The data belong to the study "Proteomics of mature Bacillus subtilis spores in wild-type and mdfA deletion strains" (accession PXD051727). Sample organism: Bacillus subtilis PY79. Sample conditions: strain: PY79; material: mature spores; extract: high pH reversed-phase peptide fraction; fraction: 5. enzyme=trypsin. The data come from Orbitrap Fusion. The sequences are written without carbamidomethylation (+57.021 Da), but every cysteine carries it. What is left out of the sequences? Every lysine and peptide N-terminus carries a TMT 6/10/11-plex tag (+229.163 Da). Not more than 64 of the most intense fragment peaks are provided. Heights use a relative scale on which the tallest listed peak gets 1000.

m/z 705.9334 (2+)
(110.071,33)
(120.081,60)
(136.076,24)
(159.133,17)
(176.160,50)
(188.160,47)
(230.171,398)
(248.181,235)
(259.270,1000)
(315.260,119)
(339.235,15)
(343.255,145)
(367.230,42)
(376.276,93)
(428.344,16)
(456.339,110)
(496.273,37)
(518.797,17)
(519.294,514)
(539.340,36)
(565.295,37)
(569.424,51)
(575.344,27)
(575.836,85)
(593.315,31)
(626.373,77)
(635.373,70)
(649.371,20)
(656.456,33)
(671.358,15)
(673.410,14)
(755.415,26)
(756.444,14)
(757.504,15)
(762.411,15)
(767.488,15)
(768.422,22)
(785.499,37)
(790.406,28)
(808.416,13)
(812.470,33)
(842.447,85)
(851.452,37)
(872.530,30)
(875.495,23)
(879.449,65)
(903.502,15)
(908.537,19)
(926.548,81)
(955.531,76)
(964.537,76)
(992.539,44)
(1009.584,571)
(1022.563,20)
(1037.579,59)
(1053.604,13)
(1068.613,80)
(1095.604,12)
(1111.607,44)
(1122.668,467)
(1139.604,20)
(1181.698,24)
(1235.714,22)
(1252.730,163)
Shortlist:
- ILLSESYK, probability 70%
- IILSESYK, probability 30%
Leucine and isoleucine cannot be told apart here.
Peak assignments (first sequence):
tag ion: 230.171
b1: 343.255
a1: 315.260
b2: 456.339
y1: 376.276
y5: 842.447
y7: 1068.613
y3: 626.373
y6: 955.531
b3: 569.424
b5: 785.499
y2: 539.340
b4: 656.456
b6: 872.530
y4: 755.415
Y immonium: 136.076
a2: 428.344
a5: 757.504
b5-H2O: 767.488